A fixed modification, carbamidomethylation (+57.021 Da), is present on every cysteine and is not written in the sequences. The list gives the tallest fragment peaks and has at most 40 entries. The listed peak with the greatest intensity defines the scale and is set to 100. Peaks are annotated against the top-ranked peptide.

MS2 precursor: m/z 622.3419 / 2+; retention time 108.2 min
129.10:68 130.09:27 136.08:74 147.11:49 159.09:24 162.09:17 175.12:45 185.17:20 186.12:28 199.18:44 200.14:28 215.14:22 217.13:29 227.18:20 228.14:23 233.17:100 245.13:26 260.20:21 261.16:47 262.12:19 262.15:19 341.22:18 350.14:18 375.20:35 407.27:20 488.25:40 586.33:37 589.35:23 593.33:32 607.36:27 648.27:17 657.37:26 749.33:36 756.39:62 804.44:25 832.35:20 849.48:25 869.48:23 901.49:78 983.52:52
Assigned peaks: a2 at 233.17 | imm Y at 136.08 | y1-H2O at 129.10 | y6 at 756.39 | y8 at 983.52 | y1 at 147.11 | b2 at 261.16 | b3 at 375.20 | y5 at 593.33 | y1-NH3 at 130.09 | y7 at 869.48 | y2 at 260.20 | y3 at 407.27 | int(YGE) at 350.14
Best match: LFNIYGEFLK
ID confidence: confident, 99%
Other possibilities: none in contention
Molecular formula: C62H90N12O15
Theoretical neutral mass: 1242.6649 Da
Precursor mass error: +3.5 ppm
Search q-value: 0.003
Protein: Transferrin (692564, O97158)
Species: Bombyx mori
Neutral mass: 1242.669 Da
Termini: one end was not made by the enzyme

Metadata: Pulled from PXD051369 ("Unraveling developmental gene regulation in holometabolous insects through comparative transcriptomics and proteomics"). Derived from Bombyx mori. Sample details: material: whole animal; time: pupa, day 3 post-pupation; stage: pupa. Cleaved with trypsin. Recorded with HCD fragmentation (instrument: Orbitrap Exploris 480).